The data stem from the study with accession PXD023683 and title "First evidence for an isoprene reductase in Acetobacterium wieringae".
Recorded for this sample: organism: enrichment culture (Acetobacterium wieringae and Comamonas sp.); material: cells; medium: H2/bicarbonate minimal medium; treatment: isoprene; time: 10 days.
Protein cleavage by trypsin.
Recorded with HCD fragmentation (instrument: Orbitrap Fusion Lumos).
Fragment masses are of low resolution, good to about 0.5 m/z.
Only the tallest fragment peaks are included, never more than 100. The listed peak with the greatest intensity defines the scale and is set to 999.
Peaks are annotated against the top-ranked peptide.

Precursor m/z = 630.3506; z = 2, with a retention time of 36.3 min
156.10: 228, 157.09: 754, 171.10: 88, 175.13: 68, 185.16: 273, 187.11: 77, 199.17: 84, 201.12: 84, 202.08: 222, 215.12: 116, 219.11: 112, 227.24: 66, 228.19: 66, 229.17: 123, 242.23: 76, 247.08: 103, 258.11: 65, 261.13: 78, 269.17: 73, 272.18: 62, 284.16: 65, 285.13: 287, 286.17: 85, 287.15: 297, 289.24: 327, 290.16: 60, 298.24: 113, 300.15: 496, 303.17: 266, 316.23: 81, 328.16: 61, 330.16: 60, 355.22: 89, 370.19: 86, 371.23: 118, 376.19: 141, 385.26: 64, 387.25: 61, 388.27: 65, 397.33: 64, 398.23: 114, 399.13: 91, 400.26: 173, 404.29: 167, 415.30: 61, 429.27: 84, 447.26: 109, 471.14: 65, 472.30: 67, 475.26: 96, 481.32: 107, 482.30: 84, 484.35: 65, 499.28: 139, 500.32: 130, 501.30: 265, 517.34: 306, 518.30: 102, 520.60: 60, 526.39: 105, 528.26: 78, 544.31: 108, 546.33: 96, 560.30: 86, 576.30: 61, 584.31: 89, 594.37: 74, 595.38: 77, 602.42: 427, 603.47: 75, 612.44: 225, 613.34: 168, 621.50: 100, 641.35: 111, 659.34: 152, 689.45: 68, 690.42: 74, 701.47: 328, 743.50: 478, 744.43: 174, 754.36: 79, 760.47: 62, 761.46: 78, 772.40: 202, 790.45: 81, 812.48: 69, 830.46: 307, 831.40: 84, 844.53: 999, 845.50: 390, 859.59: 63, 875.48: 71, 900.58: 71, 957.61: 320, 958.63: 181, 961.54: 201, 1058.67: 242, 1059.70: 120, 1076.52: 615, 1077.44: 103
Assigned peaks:
- 175.13: y1
- 289.24: y2
- 404.29: y3
- 743.50: y6
- 844.53: y7
- 957.61: y8
- 1058.67: y9
- 202.08: b2
- 303.17: b3
- 157.09: y1-H2O
- 272.18: y2-NH3
- 387.25: y3-NH3
- 185.16: b2-NH3
- 285.13: b3-H2O
- 398.23: b4-H2O
- 388.27: a4
- 499.28: b5-H2O or y4-H2O
- 517.34: y4 or b5
- 612.44: y5-H2O or b6-H2O
- 621.50: precursor-H2O++
- 744.43: y6 M+1
- 845.50: y7 M+1
- 958.63: y8 M+1
- 1059.70: y9 M+1
Best match: SNTLTIILDNR
Reliability: 0.99
Calculated mass: 1258.6881 Da
Mass error: -1.2 ppm
Share of listed intensity explained: 41%
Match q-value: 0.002
Observed mass: 1258.687 Da